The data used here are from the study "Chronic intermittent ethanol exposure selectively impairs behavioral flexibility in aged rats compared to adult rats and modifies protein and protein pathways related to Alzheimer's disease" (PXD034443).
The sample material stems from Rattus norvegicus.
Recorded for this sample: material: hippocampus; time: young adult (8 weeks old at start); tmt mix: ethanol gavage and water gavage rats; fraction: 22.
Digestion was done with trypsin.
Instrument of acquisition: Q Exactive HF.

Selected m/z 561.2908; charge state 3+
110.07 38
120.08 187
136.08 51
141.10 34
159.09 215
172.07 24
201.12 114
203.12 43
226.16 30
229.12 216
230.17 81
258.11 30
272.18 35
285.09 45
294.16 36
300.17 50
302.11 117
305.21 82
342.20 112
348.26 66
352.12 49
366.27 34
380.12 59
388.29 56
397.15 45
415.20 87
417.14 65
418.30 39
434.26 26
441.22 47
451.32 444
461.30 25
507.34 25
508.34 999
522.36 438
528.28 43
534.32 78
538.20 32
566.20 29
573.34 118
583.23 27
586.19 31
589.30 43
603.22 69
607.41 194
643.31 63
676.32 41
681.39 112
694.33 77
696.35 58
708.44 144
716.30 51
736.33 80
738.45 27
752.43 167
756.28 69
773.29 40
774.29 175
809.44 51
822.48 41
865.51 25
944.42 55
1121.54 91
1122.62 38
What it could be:
  VELWDWDMVGK[+304.2071] [99%]
Mods: a TMTpro tag on K11
Protein match: RAS protein activator like 1 (Rasal1, D3ZHY9)
Location: 198-208
Protein's organism: Rattus norvegicus
Measured neutral mass: 1680.851 Da
Assigned peaks:
110.07 38 ?
120.08 187 ?
136.08 51 ?
141.10 34 ?
159.09 215 imm(W)
172.07 24 ?
201.12 114 a2
203.12 43 ?
226.16 30 y1²⁺
229.12 216 b2
230.17 81 ?
258.11 30 ?
272.18 35 internal LW-CO
285.09 45 ?
294.16 36 ?
300.17 50 internal LW
302.11 117 internal WD
305.21 82 whole tag
342.20 112 b3
348.26 66 ?
352.12 49 ?
366.27 34 ?
380.12 59 ?
388.29 56 ?
397.15 45 ?
415.20 87 internal LWD
417.14 65 internal DWD
418.30 39 ?
434.26 26 ?
441.22 47 ?
451.32 444 y1
461.30 25 ?
507.34 25 ?
508.34 999 y2
522.36 438 ?
528.28 43 b4
534.32 78 ?
538.20 32 ?
566.20 29 ?
573.34 118 ?
583.23 27 ?
586.19 31 ?
589.30 43 ?
603.22 69 internal WDWD
607.41 194 y3
643.31 63 b5
676.32 41 ?
681.39 112 ?
694.33 77 ?
696.35 58 ?
708.44 144 ?
716.30 51 ?
736.33 80 ?
738.45 27 y4
752.43 167 ?
756.28 69 ?
773.29 40 ?
774.29 175 ?
809.44 51 ?
822.48 41 ?
865.51 25 ?
944.42 55 b7
1121.54 91 ?
1122.62 38 ?